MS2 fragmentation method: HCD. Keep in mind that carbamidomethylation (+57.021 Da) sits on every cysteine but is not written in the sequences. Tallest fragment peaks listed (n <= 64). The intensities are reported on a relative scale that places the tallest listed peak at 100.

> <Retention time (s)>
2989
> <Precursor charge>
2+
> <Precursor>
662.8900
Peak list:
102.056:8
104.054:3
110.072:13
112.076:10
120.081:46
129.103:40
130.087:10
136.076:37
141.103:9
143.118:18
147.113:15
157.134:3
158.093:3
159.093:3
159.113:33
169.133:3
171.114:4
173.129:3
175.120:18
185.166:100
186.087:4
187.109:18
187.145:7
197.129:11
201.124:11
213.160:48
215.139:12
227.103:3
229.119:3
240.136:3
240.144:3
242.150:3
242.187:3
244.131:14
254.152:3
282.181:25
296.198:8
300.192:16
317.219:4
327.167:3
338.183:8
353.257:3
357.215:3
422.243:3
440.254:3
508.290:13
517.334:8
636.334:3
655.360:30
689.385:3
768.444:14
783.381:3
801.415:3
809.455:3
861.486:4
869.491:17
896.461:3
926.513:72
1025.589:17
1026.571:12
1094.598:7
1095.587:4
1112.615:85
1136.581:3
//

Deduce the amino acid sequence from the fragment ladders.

Precursor m/z 662.8900, charge 2+, neutral mass 1323.765 Da.

y series read C-terminus first; origin at water plus a proton (19.018):
y1 175.120: +156.102 = R
y2 338.183: +163.063 = Y
y4 508.290: +170.107 = possibly A + V, or G + L/I
y5 655.360: +147.070 = F
y6 768.444: +113.084 = L/I
y7 869.491: +101.047 = T
y8 926.513: +57.022 = G
y9 1025.589: +99.076 = V
y10 1112.615: +87.026 = S
Intact peptide (MH+) less the final y ion: 212.16 = possibly L/I + V

b series, read from the N-terminus, starting from a proton (1.007):
b2 213.160: +212.153 = possibly L/I + V
b3 300.192: +87.032 = S

What the steps support is [212.153]SVGTLF[170.107]YR; they leave the rest open. Leu and Ile weigh the same, so both are written L.

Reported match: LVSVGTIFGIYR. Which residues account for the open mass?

212.153 = LV (calculated 212.152)
170.107 = GI (calculated 170.106)
Whole peptide: calculated 1323.755 Da, measured 1323.765.

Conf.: near certain
Identified fragments:
- y1, 175.120
- y2, 338.183
- y4, 508.290
- y5, 655.360
- y6, 768.444
- y7, 869.491
- y8, 926.513
- y9, 1025.589
- y10, 1112.615
- b2, 213.160
- b3, 300.192
- y1-17, 158.093
- y10-18, 1094.598
- y10-17, 1095.587
- b3-18, 282.181
- a2, 185.166
- int GI-28, 143.118
- int VS-28, 159.113
- int GI, 171.114
- int VS, 187.109
- int TI-28, 187.145
- int TI-18, 197.129
- int TI, 215.139
- int SVG, 244.131
- F immonium, 120.081
- Y immonium, 136.076